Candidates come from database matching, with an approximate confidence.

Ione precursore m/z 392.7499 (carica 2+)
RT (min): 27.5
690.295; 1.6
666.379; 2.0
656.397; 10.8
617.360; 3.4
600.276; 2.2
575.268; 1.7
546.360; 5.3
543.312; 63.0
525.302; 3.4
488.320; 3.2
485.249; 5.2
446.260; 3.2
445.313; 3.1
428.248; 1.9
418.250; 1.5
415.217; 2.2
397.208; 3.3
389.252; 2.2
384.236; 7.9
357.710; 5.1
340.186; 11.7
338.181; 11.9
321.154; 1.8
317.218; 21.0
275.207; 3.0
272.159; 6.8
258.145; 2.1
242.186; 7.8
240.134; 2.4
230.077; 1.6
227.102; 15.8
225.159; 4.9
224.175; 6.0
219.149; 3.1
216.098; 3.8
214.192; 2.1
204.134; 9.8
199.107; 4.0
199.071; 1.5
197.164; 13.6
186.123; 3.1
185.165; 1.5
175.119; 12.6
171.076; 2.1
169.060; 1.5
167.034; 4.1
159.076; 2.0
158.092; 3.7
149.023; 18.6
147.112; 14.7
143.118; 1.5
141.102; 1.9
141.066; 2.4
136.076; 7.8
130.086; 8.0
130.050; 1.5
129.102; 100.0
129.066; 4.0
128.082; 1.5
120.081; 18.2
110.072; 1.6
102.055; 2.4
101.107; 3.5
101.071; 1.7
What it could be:
#1 KLPEIGK, 90%
#2 KLPELGK, 5%
I/L variants: identical fragment masses.
Mods: none
Monoisotopic mass: 783.4854 Da
Error: -0.2 ppm
Bonds covered: 6 of 6
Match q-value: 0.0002
Labelled peaks (top candidate): a1 = 101.107, imm(E) = 102.055, y1-H2O = 129.102, y1-NH3 = 130.086, y1 = 147.112, y2-H2O = 186.123, y2 = 204.134, a2 = 214.192, b2-H2O = 224.175, b2-NH3 = 225.159, b2 = 242.186, y5^2+ = 272.159, y3 = 317.218, internal-LPE = 340.186, precursor-NH3^2+ = 384.236, internal-PEIG = 397.208, y4-H2O = 428.248, y4 = 446.260, y5-H2O = 525.302, y5 = 543.312, y6 = 656.397

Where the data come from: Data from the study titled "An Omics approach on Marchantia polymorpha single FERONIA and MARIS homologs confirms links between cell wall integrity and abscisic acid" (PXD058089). Species of origin: Marchantia polymorpha. Sample conditions: run type: fraction series; material: thallus with rhizoids; pooled conditions: Tak-1, Tak-2, Mpfer-1, Mpmri-1; extract: strong cation exchange fractionation; fraction: SCX fraction 7. Digestion protease: trypsin. Measured on Q Exactive Plus (HCD).